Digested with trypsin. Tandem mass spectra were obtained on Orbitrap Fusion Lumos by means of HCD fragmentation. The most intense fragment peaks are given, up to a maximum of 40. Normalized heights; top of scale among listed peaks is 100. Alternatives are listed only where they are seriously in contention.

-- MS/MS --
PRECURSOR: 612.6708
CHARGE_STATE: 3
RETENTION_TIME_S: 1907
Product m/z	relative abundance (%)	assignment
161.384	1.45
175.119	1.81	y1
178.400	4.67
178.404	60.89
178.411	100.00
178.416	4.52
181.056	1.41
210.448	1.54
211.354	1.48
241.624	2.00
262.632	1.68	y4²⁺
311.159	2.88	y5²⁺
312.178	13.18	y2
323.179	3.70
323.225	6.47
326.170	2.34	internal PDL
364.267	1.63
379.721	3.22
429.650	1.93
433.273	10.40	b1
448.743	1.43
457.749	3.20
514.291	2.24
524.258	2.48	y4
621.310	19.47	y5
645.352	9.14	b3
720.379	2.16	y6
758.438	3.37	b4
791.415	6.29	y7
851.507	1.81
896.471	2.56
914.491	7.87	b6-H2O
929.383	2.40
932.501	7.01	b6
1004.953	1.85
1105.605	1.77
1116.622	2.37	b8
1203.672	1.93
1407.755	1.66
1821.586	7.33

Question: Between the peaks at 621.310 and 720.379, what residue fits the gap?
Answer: Subtraction gives 99.069, which matches the residue mass of valine (V) (99.068).

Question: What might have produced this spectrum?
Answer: (tmtpro)-QPDLSSIAVPPDHR
Reliability: 0.99
Other contenders: none

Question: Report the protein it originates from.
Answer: Alpha-1,3-mannosyl-glycoprotein 2-beta-N-acetylglucosaminyltransferase (MGAT1, P26572), residues 164 to 177.